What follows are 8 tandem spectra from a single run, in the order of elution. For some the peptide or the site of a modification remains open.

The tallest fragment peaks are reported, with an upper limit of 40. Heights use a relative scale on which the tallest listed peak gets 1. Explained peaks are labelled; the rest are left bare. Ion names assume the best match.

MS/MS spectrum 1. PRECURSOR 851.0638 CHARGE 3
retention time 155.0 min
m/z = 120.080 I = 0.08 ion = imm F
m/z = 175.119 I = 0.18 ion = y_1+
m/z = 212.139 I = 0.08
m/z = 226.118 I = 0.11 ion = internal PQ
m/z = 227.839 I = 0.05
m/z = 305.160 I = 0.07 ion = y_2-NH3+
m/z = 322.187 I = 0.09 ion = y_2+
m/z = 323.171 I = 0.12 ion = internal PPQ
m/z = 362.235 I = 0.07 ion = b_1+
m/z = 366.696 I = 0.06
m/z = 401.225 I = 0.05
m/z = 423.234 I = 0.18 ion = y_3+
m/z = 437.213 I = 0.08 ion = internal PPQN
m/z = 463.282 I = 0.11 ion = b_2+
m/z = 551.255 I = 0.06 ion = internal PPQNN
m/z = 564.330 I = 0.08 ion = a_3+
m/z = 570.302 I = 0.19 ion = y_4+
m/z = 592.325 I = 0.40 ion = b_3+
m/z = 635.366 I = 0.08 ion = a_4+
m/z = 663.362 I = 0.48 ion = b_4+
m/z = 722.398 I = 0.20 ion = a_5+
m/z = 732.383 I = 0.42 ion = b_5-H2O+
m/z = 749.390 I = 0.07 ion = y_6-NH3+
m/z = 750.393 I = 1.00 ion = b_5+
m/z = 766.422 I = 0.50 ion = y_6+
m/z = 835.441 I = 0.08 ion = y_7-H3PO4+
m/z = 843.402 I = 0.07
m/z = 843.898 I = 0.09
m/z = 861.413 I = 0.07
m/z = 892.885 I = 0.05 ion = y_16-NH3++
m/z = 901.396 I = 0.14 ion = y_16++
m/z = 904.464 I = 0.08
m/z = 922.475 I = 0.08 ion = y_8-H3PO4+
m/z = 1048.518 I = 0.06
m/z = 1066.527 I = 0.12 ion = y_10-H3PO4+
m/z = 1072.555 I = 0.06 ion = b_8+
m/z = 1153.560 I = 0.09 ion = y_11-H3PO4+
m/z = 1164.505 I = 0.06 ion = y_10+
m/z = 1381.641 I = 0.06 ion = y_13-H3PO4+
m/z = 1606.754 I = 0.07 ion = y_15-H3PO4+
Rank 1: (tmtpro)-GTEASPPQNNSGSSS(ph)PVFTFR
Conf.: 90%
Other candidates: (tmtpro)-GTEASPPQNNSGSS(ph)SPVFTFR 5%
These differ only in where the modification sits.
Calculated monoisotopic mass: 2550.1713 Da
Cleavages seen: 12 of 20
From protein: Calmodulin-regulated spectrin-associated protein 3 (CAMSAP3, Q9P1Y5)
Protein positions: 337-357
Taxon: Homo sapiens
Observed mass: 2550.170 Da

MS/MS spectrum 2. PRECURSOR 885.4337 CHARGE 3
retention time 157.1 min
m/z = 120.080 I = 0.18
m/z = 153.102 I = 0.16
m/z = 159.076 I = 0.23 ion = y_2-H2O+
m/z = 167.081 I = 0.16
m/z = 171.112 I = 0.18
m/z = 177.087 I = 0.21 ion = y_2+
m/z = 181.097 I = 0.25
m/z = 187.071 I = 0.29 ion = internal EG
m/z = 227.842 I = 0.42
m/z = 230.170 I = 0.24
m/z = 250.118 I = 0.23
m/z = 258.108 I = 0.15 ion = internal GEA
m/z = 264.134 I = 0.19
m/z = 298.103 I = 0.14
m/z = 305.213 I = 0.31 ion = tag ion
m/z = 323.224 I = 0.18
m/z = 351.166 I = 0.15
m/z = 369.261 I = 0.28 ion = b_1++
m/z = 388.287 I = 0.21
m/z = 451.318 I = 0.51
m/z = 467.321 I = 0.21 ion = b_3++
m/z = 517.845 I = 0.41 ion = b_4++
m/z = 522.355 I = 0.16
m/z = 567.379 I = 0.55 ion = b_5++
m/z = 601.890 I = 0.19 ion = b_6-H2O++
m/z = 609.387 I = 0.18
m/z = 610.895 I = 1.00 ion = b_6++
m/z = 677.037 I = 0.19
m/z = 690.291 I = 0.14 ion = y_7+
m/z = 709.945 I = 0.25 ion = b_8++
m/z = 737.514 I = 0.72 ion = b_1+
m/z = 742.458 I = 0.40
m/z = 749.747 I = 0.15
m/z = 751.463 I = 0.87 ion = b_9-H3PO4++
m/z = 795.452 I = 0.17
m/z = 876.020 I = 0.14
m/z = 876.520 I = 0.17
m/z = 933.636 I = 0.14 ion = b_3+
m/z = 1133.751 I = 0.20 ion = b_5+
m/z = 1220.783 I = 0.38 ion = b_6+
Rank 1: (tmtpro)-K(tmtpro)PVTVSPTT(ph)PTS(ph)PTEGEAS
Conf.: 85%
Other candidates: (tmtpro)-K(tmtpro)PVTVSPTT(ph)PT(ph)SPTEGEAS 10%
These differ only in where the modification sits.
Calculated monoisotopic mass: 2653.2786 Da
Cleavages seen: 8 of 18
From protein: Cytoplasmic dynein 1 light intermediate chain 1 (DYNC1LI1, Q9Y6G9)
Protein positions: 505-523
Taxon: Homo sapiens
Observed mass: 2653.279 Da

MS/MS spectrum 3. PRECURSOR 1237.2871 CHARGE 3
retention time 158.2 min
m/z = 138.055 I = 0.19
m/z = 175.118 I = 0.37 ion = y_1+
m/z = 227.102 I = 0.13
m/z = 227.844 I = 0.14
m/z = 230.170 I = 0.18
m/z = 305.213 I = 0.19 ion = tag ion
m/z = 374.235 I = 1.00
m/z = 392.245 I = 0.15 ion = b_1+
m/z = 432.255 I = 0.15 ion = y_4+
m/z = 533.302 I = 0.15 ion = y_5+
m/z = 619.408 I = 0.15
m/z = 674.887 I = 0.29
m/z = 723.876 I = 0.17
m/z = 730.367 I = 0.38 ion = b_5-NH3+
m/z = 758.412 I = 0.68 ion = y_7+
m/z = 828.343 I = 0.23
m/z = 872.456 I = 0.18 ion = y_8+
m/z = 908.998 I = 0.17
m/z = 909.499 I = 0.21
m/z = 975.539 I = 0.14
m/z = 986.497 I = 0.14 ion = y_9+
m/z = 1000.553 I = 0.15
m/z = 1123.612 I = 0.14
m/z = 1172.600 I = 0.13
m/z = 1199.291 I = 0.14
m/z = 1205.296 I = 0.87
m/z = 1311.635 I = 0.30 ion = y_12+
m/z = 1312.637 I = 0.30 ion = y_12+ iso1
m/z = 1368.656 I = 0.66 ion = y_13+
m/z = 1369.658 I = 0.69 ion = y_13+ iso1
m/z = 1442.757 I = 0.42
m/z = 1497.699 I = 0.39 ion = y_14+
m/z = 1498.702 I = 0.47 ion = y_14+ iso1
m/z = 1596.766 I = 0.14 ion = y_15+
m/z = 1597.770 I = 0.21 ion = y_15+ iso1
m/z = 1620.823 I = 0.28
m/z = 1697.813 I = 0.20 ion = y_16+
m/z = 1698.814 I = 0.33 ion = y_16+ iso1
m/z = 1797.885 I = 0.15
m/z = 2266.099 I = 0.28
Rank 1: (tmtpro)-SPGSNS(ph)K(tmtpro)VPEIEVTVEGPNNNNPQTSAVR
Conf.: 35%
Other candidates: (tmtpro)-S(ph)PGSNSK(tmtpro)VPEIEVTVEGPNNNNPQTSAVR 30%; (tmtpro)-SPGS(ph)NSK(tmtpro)VPEIEVTVEGPNNNNPQTSAVR 25%
These differ only in where the modification sits.
From protein: General transcription factor II-I (GTF2I, P78347)
Protein positions: 674-702
Taxon: Homo sapiens
Observed mass: 3708.839 Da

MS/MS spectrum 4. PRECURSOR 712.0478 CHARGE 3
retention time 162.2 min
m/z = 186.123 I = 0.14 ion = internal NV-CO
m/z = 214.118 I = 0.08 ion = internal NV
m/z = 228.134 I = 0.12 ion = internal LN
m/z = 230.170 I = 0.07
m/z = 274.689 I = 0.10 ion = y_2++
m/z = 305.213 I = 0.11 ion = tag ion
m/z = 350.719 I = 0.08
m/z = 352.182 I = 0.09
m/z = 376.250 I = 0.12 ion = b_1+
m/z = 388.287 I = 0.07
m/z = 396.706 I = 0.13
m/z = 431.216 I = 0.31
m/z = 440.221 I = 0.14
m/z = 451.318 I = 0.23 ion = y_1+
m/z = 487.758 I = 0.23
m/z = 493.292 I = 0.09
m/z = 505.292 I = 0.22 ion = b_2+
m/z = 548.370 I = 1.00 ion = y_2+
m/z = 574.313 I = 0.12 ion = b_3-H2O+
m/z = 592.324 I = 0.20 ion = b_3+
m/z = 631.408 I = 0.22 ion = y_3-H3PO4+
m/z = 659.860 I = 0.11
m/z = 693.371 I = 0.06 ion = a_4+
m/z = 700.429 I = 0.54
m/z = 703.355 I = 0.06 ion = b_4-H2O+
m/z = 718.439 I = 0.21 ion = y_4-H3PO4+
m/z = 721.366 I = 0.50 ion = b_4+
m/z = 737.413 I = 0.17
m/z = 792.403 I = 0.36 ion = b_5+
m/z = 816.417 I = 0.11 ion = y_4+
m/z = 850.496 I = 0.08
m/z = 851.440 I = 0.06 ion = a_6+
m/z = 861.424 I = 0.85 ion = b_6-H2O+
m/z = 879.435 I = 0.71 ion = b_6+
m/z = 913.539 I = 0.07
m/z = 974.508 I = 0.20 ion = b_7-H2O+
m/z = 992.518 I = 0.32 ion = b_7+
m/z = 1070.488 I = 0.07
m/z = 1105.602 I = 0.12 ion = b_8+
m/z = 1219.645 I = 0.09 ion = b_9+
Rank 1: (tmtpro)-AESEASLLNVST(ph)PK(tmtpro)
Conf.: 95%
Other candidates: -
Calculated monoisotopic mass: 2133.1216 Da
Cleavages seen: 12 of 13
From protein: ATPase family AAA domain-containing protein 5 (ATAD5, Q96QE3)
Protein positions: 579-592
Taxon: Homo sapiens
Observed mass: 2133.122 Da

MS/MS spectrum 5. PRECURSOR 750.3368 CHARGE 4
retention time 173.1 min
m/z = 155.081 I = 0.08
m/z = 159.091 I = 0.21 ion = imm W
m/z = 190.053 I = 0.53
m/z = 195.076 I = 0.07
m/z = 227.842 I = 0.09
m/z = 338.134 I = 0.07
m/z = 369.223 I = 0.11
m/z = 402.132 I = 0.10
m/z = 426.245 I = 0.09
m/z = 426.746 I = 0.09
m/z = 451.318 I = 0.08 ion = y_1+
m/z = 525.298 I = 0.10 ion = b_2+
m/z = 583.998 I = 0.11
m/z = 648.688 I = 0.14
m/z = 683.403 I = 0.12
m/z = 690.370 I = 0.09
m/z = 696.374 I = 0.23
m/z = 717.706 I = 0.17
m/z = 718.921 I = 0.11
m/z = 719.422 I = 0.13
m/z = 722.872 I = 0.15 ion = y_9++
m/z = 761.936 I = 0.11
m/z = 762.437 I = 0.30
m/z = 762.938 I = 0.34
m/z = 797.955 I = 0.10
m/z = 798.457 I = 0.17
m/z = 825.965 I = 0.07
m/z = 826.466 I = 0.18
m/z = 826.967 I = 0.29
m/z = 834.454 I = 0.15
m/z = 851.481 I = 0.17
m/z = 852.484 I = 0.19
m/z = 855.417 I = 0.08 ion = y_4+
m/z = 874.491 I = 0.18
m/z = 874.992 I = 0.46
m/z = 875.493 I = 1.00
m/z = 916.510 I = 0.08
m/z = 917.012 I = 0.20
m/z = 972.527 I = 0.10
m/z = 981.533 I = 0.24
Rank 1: (tmtpro)-GYTS(ph)DDDTWEPEIHLEDC(cam)K(tmtpro)
Conf.: 25%
Other candidates: (tmtpro)-GYT(ph)SDDDTWEPEIHLEDC(cam)K(tmtpro) 15%; (tmtpro)-GYTSDDDT(ph)WEPEIHLEDC(cam)K(tmtpro) 15%
These differ only in where the modification sits.
Observed mass: 2997.318 Da

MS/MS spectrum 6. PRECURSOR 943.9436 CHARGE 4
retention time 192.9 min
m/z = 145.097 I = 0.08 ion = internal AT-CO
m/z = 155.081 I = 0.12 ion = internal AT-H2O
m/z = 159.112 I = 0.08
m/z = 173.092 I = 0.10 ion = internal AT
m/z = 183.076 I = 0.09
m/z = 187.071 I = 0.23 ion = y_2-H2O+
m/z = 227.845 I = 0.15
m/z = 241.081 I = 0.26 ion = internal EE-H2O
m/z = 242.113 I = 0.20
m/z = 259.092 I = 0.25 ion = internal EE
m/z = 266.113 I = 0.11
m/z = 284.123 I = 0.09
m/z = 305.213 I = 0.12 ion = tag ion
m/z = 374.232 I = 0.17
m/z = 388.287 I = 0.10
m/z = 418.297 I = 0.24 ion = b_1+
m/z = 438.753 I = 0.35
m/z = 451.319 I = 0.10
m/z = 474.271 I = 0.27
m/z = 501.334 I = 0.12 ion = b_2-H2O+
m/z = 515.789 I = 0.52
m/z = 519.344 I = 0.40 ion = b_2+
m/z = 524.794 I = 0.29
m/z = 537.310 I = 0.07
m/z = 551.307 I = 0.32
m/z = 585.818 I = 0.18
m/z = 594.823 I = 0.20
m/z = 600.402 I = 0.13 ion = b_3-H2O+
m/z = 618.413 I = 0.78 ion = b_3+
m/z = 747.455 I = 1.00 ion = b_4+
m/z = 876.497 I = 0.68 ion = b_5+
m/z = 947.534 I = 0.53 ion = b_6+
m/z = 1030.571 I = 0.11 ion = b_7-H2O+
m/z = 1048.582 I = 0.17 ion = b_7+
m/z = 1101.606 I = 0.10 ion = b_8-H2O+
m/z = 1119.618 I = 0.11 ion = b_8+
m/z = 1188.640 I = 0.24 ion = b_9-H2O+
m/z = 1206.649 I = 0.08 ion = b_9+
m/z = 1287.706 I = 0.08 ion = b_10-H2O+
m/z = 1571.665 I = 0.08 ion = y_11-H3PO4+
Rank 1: (tmtpro)-LTVEEATASVSEGGGLQGITM(ox)K(tmtpro)DS(ph)DEEEEG
Conf.: 40%
Other candidates: (tmtpro)-LTVEEATASVSEGGGLQGIT(ph)M(ox)K(tmtpro)DSDEEEEG 20%; (tmtpro)-LTVEEATASVS(ph)EGGGLQGITM(ox)K(tmtpro)DSDEEEEG 15%; (tmtpro)-LTVEEATAS(ph)VSEGGGLQGITM(ox)K(tmtpro)DSDEEEEG 10%
These differ only in where the modification sits.
From protein: Calcium-dependent secretion activator 2 (CADPS2, Q86UW7)
Protein positions: 1267-1296
Taxon: Homo sapiens
Observed mass: 3771.745 Da

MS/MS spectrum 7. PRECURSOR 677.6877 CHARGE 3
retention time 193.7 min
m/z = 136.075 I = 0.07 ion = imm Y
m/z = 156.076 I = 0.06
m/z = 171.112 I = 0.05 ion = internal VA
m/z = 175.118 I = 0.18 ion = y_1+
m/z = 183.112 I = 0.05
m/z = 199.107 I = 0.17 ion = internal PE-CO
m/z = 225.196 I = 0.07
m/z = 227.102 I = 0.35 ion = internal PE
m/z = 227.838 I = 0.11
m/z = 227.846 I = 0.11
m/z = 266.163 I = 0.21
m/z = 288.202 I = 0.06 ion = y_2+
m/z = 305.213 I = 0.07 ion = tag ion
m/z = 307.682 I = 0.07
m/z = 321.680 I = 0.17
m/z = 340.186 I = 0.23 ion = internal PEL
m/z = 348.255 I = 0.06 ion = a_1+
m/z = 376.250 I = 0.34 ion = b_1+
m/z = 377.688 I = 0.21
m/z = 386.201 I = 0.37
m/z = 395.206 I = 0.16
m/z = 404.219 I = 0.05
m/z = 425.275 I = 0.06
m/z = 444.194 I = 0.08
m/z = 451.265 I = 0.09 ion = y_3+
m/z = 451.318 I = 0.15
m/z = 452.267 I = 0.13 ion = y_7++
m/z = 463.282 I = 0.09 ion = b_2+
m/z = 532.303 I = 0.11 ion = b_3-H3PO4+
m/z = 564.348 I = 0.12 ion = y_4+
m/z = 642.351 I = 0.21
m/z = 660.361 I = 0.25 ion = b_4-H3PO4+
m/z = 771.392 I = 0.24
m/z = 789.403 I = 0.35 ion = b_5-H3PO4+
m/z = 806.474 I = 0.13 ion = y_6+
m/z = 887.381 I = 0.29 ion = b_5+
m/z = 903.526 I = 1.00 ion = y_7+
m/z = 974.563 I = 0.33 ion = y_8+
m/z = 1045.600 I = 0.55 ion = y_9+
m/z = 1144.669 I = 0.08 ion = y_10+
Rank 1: (tmtpro)-ASS(ph)QEVAAPELLYLR
Conf.: 95%
Other candidates: -
Calculated monoisotopic mass: 2030.0410 Da
Cleavages seen: 11 of 14
From protein: Centrosomal protein of 89 kDa (CEP89, Q96ST8)
Protein positions: 291-305
Taxon: Homo sapiens
Observed mass: 2030.041 Da

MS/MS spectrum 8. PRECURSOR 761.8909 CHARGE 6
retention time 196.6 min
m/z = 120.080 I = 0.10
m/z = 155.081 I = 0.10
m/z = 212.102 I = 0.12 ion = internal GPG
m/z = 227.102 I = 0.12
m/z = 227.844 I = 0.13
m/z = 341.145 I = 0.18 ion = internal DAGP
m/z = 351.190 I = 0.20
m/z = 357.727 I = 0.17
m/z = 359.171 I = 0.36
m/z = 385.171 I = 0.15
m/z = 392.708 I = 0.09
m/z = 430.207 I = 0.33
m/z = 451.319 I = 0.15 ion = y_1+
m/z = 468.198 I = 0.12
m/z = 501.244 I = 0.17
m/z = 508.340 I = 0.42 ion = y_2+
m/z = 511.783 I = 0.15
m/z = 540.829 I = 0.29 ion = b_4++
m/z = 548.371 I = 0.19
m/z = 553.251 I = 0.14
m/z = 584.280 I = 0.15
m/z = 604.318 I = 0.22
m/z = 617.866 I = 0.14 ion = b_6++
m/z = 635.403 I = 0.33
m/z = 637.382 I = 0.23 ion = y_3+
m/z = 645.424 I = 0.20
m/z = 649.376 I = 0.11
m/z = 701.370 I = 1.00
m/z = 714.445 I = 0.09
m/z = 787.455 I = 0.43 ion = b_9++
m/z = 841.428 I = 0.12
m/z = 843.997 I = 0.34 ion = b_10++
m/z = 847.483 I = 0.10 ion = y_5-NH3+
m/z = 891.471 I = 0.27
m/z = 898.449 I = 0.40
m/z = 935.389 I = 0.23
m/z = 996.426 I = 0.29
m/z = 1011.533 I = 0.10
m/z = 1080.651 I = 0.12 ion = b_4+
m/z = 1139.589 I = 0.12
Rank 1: (tmtpro)-EDK(tmtpro)VPGPLEIPS(ph)GM(ox)EDAGPGADIIGVNGQGPNLEGK(tmtpro)
Conf.: 60%
Other candidates: -
Observed mass: 4565.302 Da

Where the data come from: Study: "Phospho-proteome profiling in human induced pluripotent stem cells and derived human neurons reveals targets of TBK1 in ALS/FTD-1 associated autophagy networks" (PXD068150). Taxon: Homo sapiens. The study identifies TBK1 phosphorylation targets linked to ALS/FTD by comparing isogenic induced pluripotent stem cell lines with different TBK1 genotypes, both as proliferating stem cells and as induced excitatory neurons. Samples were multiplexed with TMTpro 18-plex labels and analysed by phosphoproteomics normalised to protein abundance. Sample details: method: TMTpro 18-plex, Orbitrap HCD MS2. Proteolysis was carried out with trypsin. Ions fragmented via HCD.